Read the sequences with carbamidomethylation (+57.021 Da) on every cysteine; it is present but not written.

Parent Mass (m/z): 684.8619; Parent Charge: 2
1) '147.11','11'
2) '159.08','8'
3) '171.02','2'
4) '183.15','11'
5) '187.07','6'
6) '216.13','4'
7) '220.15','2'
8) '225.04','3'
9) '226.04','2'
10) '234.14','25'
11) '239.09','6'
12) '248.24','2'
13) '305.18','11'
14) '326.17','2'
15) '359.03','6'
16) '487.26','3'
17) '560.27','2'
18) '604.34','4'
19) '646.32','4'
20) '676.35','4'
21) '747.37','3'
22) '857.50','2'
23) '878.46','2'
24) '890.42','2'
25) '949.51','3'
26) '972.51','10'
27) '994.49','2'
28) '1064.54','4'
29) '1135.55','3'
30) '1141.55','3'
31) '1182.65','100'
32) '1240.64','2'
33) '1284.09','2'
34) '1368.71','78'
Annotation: y1 +K at 147.11; y2 +S at 234.14; y3 +A at 305.18; y9 at 972.51; y11 +PI at 1182.65; b2 +GE at 187.07; b10 at 1064.54; y2-18 at 216.13; a2 at 159.08; p-17^2+ at 676.35; p at 1368.71; int. PID at 326.17
Ranking:
#1 GEPIDERGPIASK | 99%
Modifications: none; Molecular formula: C58H97N17O21; Explained intensity: 79%; Bonds covered: 5 of 12; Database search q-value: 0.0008; Source protein: ATP synthase subunit beta, mitochondrial (atp-2, P46561); Residues: 158-170; Neutral mass: 1367.709 Da; Specificity: one end was not made by the enzyme; Order taken from the database: G1-E2, P3-I4, D5-I10

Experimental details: The sample was obtained from Caenorhabditis elegans. Sample details: material: whole worm lysate, RNA bait pulldown; time: gravid adult; medium: NGM plates with E. coli HB101. Peptides were produced with trypsin as the protease. The peptides were measured on Q Exactive. Fragment peaks have been charge-reduced to 1+ wherever their charge could be determined.